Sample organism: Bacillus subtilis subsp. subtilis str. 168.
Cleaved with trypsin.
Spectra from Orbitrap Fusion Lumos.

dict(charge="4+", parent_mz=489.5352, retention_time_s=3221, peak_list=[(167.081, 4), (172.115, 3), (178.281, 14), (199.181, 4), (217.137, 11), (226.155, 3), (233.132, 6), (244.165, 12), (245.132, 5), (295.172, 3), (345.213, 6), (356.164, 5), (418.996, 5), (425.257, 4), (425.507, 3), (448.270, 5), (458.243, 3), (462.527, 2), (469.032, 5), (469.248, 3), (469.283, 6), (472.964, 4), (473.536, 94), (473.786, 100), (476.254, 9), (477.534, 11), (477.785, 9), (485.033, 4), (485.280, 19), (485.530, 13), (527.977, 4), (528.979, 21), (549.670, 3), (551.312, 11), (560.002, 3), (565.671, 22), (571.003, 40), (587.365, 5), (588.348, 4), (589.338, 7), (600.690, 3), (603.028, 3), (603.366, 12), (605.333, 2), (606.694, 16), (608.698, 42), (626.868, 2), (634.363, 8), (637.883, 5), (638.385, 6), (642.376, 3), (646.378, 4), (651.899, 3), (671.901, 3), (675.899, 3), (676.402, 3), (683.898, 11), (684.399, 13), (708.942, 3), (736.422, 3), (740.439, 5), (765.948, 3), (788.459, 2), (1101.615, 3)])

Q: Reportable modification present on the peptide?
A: Yes, the peptide is modified: oxidation on M1.

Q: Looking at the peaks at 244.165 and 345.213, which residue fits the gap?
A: Difference 101.048, in line with threonine (T) (residue mass 101.048).

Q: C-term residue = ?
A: Lysine (K)

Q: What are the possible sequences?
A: M[Oxidation]LLREEIRPLVIMTPK (98%)

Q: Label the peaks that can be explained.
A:
| m/z | ion |
|---|---|
| 244.165 | y2 |
| 345.213 | y3 |
| 476.254 | y4 |
| 589.338 | y5 |
| 295.172 | y5 2+ |
| 527.977 | y13 3+ |
| 565.671 | y14 3+ |
| 603.366 | y15 3+ |
| 634.363 | b10 2+ |
| 683.898 | b11 2+ |
| 740.439 | b12 2+ |
| 226.155 | y2-H2O |
| 458.243 | y4-H2O |
| 233.132 | a2 |
| 473.536 | p-CH4SO 4+ |
| 485.033 | p-H2O 4+ |
| 485.280 | p-NH3 4+ |
| 473.786 | p-CH4SO 4+ iso1 |
| 485.530 | p-NH3 4+ iso1 |
| 684.399 | b11 2+ iso1 |

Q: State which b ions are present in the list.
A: b10, b11 and b12.

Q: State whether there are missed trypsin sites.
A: Number missed: 1, directly after R4.